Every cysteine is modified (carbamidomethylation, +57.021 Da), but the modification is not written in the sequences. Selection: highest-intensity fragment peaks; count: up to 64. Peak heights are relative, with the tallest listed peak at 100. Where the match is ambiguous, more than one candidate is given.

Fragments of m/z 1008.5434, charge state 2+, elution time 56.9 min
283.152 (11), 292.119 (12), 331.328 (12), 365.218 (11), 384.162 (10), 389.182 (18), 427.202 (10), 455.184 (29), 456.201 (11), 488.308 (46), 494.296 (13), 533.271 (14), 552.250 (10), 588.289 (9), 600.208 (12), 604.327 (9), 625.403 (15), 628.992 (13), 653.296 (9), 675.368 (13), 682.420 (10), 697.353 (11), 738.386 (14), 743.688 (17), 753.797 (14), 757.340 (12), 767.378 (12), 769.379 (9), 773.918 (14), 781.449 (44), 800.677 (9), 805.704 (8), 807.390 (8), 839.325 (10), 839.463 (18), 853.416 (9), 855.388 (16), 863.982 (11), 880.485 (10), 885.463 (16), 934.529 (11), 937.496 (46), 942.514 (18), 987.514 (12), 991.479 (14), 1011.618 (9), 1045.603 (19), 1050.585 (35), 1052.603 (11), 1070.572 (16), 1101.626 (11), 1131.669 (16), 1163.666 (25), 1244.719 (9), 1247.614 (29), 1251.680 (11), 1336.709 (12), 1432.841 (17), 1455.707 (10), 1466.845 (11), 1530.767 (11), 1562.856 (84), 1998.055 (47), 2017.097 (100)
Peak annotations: 488.308 = y4; 880.485 = y8; 937.496 = y9 +G; 1050.585 = y10 +L; 1163.666 = y11 +L; 781.449 = y15 2+; 455.184 = b4; 552.250 = b5 +P; 653.296 = b6 +T; 853.416 = b8 +LS; 427.202 = a4
Top candidate: AGYYPTLSLLGGYTALDLK
Certainty: uncertain
Alternatives: AGYYPTISLLGGYTALDLK (uncertain)
Measured neutral mass: 2015.072 Da

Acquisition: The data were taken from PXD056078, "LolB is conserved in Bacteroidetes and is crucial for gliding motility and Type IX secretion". Source organism: Flavobacterium johnsoniae. The digest was prepared with trypsin. Measurements were performed with timsTOF Pro as the instrument.